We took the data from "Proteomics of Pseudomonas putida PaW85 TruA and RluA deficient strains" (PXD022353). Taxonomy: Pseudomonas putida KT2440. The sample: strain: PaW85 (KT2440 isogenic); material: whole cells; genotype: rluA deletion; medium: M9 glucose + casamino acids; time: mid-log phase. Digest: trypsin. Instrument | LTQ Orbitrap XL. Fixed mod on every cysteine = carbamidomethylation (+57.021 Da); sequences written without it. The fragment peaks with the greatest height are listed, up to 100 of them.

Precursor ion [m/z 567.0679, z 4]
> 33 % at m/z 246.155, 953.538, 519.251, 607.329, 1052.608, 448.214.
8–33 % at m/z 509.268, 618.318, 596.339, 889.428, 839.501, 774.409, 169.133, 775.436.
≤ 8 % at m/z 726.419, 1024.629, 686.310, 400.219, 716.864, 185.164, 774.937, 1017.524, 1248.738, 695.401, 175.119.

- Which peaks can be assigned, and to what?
  175.119 → y1
246.155 → y2
448.214 → y4
519.251 → y5
618.318 → y6
774.409 → y8
889.428 → y9
1017.524 → y10
509.268 → y10^2+
607.329 → y12^2+
726.419 → b6
839.501 → b7
953.538 → b8
1052.608 → b9
1248.738 → b11
774.937 → b14^2+
185.164 → a2
400.219 → VKDG internal
596.339 → PVKDGV internal

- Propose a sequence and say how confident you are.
  VLIREDLNVPVKDGVVASDAR [very high]

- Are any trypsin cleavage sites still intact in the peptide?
  2 left uncut: after R4 and K12.